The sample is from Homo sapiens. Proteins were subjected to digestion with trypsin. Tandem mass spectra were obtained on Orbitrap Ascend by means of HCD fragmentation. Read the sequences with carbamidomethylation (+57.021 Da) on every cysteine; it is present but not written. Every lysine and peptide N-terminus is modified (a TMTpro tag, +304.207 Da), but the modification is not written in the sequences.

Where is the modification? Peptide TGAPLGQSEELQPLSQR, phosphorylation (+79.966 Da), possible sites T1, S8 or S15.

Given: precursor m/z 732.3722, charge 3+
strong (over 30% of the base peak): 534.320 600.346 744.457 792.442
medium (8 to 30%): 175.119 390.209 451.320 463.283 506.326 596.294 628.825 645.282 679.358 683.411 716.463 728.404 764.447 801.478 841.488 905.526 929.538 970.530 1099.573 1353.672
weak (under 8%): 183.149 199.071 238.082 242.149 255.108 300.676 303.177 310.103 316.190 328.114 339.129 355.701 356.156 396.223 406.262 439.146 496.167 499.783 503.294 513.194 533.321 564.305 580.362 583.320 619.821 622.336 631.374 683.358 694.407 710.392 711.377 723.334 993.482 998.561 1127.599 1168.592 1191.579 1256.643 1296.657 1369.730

Fits S8, not T1: b3 at 534.320, b5 at 744.457 and b6 at 801.478. With the modification on S8 there is a fit to y5 at 600.346, y6 at 728.404 and y7 at 841.488; with it on S15 there is not. The modification resides on S8; written in full, TGAPLGQS(ph)EELQPLSQR.

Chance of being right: 0.99
Peak identities: y5 600.346, b3 534.320, b5 744.457, y6 728.404, y7 841.488, b6 801.478, y3 390.209, y8 970.530, b7 929.538, y1 175.119, a5 716.463, a3 506.326, y9 1099.573, b2 463.283, y12-H3PO4 1353.672, y5-NH3 583.320, y10-H3PO4 1168.592, y2 303.177, b1 406.262, y6-NH3 711.377, y4 503.294, y6-H2O^2 355.701, b8-H3PO4 998.561, y6-H2O 710.392, b10-H3PO4 1256.643, int PLGQ 396.223, y5^2 300.676, b11-H3PO4 1369.730, int LQ 242.149, b4 631.374, y11-H3PO4 1296.657, b9-H3PO4 1127.599